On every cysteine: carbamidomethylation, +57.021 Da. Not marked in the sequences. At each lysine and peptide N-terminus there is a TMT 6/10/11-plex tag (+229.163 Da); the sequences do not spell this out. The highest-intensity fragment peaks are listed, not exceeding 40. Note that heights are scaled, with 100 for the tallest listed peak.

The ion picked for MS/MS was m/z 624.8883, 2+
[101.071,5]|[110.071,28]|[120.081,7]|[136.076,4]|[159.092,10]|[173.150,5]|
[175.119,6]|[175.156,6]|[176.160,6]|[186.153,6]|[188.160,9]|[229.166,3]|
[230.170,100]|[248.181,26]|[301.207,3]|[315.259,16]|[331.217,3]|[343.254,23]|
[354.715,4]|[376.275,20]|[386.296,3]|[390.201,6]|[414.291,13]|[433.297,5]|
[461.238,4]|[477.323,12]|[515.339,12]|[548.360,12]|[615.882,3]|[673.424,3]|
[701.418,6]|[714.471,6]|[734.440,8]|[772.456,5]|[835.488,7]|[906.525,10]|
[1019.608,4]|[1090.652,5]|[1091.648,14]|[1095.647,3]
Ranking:
1) LATWATK [99%]
Elemental formula: C53[13C]8H99N11[15N]2O14
Error: -1.8 ppm
Share of listed intensity explained: 61%
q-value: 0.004
Species: Oreochromis niloticus
Measured neutral mass: 1247.762 Da
Peptide ends: one end was not made by the enzyme
Order not fixed by the main ion series: none
Explained peaks: imm(W) (159.092); tag ion (230.170); a(1)+ (315.259); b(1)+ (343.254); y(1)+ (376.275); a(2)+ (386.296); b(2)+ (414.291); y(2)+ (477.323); b(3)+ (515.339); y(3)+ (548.360); p-H2O++ (615.882); a(4)+ (673.424); b(4)+ (701.418); y(4)+ (734.440); b(5)+ (772.456); y(5)+ (835.488); y(6)+ (906.525)

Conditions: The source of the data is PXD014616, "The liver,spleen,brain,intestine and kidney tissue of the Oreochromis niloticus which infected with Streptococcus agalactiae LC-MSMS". The sample material stems from Oreochromis niloticus niloticus. Experimental condition: fraction: 10. The peptides come from proteins digested with trypsin. The mass spectrometer used was Q Exactive, with HCD as the fragmentation method.